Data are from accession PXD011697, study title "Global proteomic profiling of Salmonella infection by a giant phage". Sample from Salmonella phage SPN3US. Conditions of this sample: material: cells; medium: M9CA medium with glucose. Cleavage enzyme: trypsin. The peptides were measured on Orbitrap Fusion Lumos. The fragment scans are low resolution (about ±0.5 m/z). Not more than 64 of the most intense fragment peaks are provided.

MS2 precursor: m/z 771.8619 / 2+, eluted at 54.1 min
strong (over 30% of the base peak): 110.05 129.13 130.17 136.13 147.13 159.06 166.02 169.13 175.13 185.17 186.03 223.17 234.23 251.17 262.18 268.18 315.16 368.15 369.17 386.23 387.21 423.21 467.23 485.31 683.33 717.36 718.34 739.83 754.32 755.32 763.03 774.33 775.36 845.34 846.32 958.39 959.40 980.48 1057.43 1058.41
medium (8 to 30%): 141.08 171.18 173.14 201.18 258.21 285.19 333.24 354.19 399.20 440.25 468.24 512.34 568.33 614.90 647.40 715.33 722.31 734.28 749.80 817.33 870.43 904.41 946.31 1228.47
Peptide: LHGDLHDFM(ox)QWK
Posterior probability: 99%
Monoisotopic mass: 1541.7085 Da | Mass error: +0.5 ppm | Intensity explained: 21% | Cleavages seen: 6 of 11 | Observed mass: 1541.709 Da | Order not shown by the fragments: G3-D4, L5-H6, D7-Q10
Fragment matches:
- b2, 251.17
- precursor-H2O^2+, 763.03
- y1-H2O, 129.13
- y2-H2O, 315.16
- immonium H, 110.05
- b4, 423.21
- y1, 147.13
- a2, 223.17
- immonium W, 159.06
- y2, 333.24
- y11^2+, 715.33
- y6, 870.43